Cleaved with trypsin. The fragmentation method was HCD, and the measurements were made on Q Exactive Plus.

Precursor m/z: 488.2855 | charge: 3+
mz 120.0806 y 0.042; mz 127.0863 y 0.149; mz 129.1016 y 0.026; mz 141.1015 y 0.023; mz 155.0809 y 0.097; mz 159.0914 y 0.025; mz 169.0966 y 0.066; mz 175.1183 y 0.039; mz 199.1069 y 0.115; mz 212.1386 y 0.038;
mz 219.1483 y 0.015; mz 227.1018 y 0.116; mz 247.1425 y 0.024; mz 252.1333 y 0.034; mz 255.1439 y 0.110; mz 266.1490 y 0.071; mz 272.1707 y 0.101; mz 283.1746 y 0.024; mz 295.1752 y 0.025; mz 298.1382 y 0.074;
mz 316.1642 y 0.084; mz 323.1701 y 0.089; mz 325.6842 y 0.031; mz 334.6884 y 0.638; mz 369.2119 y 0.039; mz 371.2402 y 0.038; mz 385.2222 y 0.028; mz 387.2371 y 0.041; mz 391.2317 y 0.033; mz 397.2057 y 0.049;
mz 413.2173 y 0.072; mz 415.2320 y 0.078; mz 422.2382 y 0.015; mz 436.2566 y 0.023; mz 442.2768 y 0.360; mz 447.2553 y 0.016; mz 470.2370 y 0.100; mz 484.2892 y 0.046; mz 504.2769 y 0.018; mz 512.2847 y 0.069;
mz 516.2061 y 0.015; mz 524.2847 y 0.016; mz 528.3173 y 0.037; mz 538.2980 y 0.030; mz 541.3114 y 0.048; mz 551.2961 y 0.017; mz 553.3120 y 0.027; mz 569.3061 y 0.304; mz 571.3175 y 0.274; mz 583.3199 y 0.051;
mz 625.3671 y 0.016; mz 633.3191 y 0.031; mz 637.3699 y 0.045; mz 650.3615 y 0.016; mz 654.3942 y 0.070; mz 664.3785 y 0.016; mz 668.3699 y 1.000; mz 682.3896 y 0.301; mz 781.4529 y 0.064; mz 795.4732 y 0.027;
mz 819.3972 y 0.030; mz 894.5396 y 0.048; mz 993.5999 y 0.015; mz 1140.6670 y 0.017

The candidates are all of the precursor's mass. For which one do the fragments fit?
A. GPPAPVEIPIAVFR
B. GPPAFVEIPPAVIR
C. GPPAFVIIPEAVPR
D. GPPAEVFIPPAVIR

Best fit: C
Series b and y, matched ions: 5 for A, 9 for B, 19 for C and 5 for D.

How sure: near certain, 99%
Fragment assignments:
y6	668.3699
y6^2+	334.6884
y4	442.2768
b6	569.3061
b7	682.3896
y5	571.3175
a2	127.0863
int(PE)	227.1018
int(PE-CO)	199.1069
y2-NH3	255.1439
y2	272.1707
b5	470.2370
b2	155.0809
b4	323.1701
int(PAF)	316.1642
int(PAFV)	415.2320
int(PEA)	298.1382
int(PPAF)	413.2173
int(PPA)	266.1490
a7	654.3942
int(PPAFV)	512.2847
int(PA)	169.0966
y7	781.4529
int(PEAV)	397.2057
a6	541.3114
y8	894.5396
immonium F	120.0806
y1	175.1183
y3	371.2402
int(PAFVI)	528.3173
b3	252.1333
y7^2+	391.2317
y6-H2O^2+	325.6842
y5-H2O	553.3120
b8	795.4732
a4	295.1752
int(FV)	247.1425
int(PA-CO)	141.1015
b6-H2O	551.2961
y10	1140.6670
int(PPAFVI)	625.3671
y6-H2O	650.3615
b7-H2O	664.3785
y9	993.5999
int(FV-CO)	219.1483